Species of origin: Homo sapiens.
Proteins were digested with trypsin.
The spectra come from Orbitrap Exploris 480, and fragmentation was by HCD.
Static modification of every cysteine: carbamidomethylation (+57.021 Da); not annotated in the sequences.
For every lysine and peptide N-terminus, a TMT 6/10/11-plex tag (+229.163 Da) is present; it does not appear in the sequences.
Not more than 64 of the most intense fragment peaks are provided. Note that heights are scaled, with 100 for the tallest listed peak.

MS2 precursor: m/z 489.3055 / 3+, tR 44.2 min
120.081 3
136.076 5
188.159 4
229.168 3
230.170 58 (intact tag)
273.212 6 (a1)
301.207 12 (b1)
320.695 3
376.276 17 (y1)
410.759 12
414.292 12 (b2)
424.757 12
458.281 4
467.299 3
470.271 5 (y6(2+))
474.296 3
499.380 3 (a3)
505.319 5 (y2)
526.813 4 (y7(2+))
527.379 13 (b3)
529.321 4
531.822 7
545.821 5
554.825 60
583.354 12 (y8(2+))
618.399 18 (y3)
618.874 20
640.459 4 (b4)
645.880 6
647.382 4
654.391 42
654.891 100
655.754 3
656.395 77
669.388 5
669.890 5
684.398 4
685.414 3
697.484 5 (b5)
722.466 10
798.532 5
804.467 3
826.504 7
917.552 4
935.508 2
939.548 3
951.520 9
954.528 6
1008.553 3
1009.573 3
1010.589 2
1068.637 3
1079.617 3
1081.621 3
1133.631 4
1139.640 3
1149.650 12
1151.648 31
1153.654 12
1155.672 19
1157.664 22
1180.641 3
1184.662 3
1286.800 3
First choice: ALILGELEK with a sodium ion in place of a proton (+21.982 Da); the site is not settled
ID confidence: probable
Alternative assignments: none in contention
Protein's organism: Homo sapiens